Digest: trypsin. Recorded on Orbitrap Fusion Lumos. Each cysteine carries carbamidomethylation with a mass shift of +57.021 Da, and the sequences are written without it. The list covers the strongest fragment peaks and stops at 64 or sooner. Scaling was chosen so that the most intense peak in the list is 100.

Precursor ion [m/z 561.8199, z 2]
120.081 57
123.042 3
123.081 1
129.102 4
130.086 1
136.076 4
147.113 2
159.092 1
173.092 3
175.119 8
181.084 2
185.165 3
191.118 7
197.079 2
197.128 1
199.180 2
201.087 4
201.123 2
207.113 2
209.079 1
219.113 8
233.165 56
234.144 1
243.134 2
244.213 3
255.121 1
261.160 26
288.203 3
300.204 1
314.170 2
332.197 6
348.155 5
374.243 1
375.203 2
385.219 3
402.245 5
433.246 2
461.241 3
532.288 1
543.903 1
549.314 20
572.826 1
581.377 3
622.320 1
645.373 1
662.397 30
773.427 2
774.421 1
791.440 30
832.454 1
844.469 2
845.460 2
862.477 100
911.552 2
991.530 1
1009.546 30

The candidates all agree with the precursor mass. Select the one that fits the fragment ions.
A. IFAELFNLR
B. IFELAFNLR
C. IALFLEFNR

Best fit: A

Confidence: 0.99
Identified fragments: 862.477 is y7; 120.081 is immonium F; 233.165 is a2; 1009.546 is y8; 662.397 is y5; 791.440 is y6; 261.160 is b2; 549.314 is y4; 219.113 is internal FA; 175.119 is y1; 191.118 is internal FA-CO; 332.197 is b3; 402.245 is y3; 348.155 is internal FAE; 201.087 is internal AE; 385.219 is y3-NH3; 173.092 is internal AE-CO; 288.203 is y2; 461.241 is b4; 314.170 is internal AEL; 243.134 is internal EL; 844.469 is y7-H2O; 433.246 is a4; 773.427 is y6-H2O; 375.203 is internal LFN; 645.373 is y5-NH3; 532.288 is y4-NH3; 991.530 is y8-H2O; 774.421 is y6-NH3